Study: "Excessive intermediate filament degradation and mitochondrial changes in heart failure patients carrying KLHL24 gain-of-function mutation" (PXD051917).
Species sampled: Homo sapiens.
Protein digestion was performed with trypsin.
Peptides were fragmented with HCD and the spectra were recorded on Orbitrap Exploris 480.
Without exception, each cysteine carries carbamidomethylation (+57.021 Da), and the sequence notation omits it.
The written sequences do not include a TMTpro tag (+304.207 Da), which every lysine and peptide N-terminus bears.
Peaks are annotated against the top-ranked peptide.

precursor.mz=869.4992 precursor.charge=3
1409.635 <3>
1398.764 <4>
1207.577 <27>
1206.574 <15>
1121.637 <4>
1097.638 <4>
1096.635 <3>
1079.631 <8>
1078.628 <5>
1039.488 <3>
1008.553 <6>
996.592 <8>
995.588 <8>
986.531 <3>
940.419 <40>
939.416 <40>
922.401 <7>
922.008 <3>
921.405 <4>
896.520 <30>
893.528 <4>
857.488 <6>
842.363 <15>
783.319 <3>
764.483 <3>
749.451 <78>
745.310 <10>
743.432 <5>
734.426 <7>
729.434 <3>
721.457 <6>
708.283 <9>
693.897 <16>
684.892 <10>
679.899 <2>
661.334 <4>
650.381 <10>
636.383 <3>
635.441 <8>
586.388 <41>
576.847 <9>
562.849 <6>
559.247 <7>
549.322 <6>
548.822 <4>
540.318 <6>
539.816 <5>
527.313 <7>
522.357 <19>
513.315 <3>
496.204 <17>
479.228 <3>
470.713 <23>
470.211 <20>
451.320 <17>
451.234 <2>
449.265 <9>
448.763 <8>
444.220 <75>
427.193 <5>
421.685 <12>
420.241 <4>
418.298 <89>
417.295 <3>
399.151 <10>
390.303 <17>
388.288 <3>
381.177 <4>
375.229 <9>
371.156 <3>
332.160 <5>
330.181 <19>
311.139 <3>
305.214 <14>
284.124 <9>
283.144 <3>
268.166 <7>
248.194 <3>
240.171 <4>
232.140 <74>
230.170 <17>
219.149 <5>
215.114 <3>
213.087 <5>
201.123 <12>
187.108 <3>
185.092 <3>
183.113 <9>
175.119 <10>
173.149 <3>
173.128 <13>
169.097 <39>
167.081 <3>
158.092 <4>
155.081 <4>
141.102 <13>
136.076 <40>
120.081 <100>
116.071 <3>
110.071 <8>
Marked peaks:
m/z 120.081: imm(F)
m/z 305.214: cleaved tag
m/z 420.241: b1
m/z 451.320: y1
m/z 522.357: y2
m/z 527.313: b4^2
m/z 576.847: b5^2
m/z 635.441: y3
m/z 650.381: b6^2
m/z 684.892: b7-H2O^2
m/z 693.897: b7^2
m/z 734.426: b8-H2O^2
m/z 743.432: b8^2
m/z 764.483: y4
m/z 857.488: b10^2
m/z 893.528: y5
m/z 922.008: b11^2
m/z 986.531: b12^2
m/z 1008.553: y6
m/z 1121.637: y7
Sequence: DKNSVFSVLDEEIAK
Posterior probability: 99%
Modified residues: only the fixed ones
Calculated monoisotopic mass: 2605.4785 Da
Explained intensity: 19%
Protein: Microtubule-actin cross-linking factor 1, isoforms 1/2/3/4/5 (MACF1, Q9UPN3)
Location: 1209-1223
Species: Homo sapiens
Measured neutral mass: 2605.476 Da
Residues whose order the peaks leave open: K2-S4
Another precursor seems to contribute: IPAYFVTVSDPAVPPGEDPDGR/3 at m/z 868.45, with y1 175.119, y2 232.140, y4 444.220, y5 559.247, b3 586.388, y7 745.310, b4 749.451, y8 842.363, b5 896.520, y9 939.416, b6 995.588, b7 1096.635, y12 1206.574